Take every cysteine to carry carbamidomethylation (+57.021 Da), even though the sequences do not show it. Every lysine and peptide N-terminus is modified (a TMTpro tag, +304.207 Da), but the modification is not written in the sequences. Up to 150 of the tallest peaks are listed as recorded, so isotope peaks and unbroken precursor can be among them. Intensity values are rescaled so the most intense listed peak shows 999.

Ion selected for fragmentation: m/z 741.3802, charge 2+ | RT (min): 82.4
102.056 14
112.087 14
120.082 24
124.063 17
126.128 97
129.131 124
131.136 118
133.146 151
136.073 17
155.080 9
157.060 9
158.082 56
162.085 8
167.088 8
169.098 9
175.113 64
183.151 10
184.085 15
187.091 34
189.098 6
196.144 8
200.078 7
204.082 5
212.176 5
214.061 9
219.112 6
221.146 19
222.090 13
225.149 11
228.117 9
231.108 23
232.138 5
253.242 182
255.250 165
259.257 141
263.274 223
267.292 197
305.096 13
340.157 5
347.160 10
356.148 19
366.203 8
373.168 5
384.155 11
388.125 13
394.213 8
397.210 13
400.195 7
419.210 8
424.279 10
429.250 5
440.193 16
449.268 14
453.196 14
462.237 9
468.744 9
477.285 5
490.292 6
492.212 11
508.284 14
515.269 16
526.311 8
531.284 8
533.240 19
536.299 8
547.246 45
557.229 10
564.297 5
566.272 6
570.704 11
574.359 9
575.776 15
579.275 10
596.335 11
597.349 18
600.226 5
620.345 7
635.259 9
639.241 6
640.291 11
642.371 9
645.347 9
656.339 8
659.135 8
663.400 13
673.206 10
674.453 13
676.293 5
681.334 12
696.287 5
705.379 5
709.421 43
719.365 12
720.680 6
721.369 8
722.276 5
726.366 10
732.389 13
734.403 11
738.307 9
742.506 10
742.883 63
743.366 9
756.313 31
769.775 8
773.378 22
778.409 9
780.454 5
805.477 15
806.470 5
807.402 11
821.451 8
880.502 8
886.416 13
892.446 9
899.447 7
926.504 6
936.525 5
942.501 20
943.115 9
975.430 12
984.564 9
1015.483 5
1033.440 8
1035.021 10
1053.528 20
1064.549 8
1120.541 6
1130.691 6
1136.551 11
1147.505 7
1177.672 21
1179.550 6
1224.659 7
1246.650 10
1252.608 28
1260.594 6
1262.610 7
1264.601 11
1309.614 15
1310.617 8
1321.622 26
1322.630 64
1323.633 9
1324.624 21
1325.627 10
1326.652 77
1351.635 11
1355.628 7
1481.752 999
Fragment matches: y4 547.246, y5 676.293, y7 886.416, b2 449.268, b3 596.335, b4 709.421, b5 806.470, b7 1064.549, y3-H2O 400.195, y6-NH3 756.313, y8-H2O 1015.483, parent 1481.752, imm. E 102.056, imm. R-NH3 112.087, imm. F 120.082, reporter 126.128, reporter 129.131, reporter 131.136, reporter 133.146
Possible sequences:
#1 GSFLPEEQDR [0.90]
Modified residues: only the fixed ones | Explained intensity: 41% | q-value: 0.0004 | Measured neutral mass: 1480.746 Da | Stretches of unproven order: G1-S2, Q8-R10

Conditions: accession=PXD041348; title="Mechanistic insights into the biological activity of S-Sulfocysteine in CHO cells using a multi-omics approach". Sample source (organism): Cricetulus griseus. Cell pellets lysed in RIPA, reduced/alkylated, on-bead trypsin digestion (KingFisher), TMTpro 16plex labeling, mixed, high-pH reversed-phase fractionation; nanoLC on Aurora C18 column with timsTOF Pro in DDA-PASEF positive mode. Sample conditions: run type: fraction series; strain: CHO-K1 GS; material: cells; extract: tryptic peptides, high pH reversed-phase fraction; fraction: fraction 1. Digestion of the proteins employed trypsin. Instrument | timsTOF Pro.